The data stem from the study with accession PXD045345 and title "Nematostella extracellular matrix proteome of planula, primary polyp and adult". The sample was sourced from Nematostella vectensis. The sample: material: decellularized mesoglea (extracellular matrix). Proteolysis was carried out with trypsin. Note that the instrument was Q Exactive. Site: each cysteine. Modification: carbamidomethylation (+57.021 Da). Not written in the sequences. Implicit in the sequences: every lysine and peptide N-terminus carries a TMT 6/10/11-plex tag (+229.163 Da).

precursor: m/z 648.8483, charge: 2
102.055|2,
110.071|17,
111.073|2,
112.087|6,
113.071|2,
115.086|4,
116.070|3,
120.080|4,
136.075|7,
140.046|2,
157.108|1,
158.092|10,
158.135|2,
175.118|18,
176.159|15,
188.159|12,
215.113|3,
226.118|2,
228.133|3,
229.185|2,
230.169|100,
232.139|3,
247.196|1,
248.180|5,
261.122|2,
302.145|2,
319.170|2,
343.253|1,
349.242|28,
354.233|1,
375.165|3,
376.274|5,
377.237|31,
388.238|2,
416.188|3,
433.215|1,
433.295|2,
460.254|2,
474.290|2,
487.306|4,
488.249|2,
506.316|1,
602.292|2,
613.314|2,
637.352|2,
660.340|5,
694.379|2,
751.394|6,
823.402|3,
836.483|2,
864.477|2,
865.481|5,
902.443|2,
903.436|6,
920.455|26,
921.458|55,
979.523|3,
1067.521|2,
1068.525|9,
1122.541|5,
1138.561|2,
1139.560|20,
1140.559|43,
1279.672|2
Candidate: FPYGGLNSGR
Confidence in the match: firm, 99%
Elemental formula: C56[13C]4H90N15[15N]O16
Precursor mass error: -0.4 ppm
Matched intensity: 55%
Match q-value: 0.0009
Protein: Serine/threonine-protein phosphatase (NEMVEDRAFT_v1g240980, A7RVJ0)
Position in protein: 304-313
Precursor neutral mass: 1295.682 Da
Order not fixed by the main ion series: none
Peak annotations: 112.087 = R-NH3 immonium; 120.080 = F immonium; 136.075 = Y immonium; 157.108 = y_1-H2O; 158.092 = y_1-NH3; 175.118 = y_1; 215.113 = y_2-NH3; 228.133 = internal-GGL; 230.169 = whole tag; 232.139 = y_2; 302.145 = y_3-NH3; 319.170 = y_3; 349.242 = a_1; 375.165 = internal-PYGG; 377.237 = b_1; 416.188 = y_4-NH3; 433.215 = y_4; 474.290 = b_2; 488.249 = internal-PYGGL; 602.292 = internal-PYGGLN; 637.352 = b_3; 660.340 = y_7; 694.379 = b_4; 751.394 = b_5; 823.402 = y_8; 836.483 = a_6; 864.477 = b_6; 902.443 = y_9-H2O; 903.436 = y_9-NH3; 920.455 = y_9